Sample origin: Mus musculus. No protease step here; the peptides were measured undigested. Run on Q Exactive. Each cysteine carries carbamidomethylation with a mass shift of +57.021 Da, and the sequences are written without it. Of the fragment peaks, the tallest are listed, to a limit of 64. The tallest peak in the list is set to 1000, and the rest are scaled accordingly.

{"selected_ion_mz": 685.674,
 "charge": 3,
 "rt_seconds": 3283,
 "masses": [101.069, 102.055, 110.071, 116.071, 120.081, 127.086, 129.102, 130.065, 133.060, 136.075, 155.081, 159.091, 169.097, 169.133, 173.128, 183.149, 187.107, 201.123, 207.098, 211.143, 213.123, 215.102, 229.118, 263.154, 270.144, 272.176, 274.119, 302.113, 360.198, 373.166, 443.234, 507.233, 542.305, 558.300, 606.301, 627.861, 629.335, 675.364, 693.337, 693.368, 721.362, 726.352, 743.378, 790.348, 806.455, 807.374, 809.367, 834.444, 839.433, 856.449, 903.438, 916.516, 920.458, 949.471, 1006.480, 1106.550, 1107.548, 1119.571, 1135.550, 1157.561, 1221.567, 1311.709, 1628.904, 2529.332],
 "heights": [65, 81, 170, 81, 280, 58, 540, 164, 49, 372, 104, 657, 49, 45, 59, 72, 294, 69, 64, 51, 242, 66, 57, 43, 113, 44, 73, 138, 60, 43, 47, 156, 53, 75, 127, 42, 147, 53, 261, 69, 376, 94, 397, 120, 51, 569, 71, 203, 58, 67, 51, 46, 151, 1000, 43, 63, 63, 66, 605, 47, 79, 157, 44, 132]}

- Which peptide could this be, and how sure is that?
  - TRVSNYIDWINSVM(ox)ARN (prob. 99%)

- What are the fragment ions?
  y1 133.060
Y immonium 136.075
W immonium 159.091
int VS-H2O 169.097
int VS 187.107
int ID-CO 201.123
int ID 229.118
int DW-CO 274.119
int DW 302.113
y3 360.198
y4-CH4SO 443.234
y4 507.233
y5-CH4SO 542.305
b5 558.300
y5 606.301
y6-CH4SO 629.335
y6 693.337
a6 693.368
b6 721.362
y7-CH4SO 743.378
y7-NH3 790.348
a7 806.455
y7 807.374
b7 834.444
y8-NH3 903.438
y8 920.458
b8 949.471
a9 1107.548
b9 1135.550
y10-CH4SO 1157.561
y10 1221.567

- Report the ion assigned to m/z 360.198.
  The peak at m/z 360.198 comes from y3, that is, the last 3 residues (ARN), charge 1+.

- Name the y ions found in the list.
  y1, y3, y4, y5, y6, y7, y8 and y10.

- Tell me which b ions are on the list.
  b5, b6, b7, b8 and b9.

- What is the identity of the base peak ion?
  m/z 949.471 is b8: the first 8 residues (TRVSNYID), charge 1+.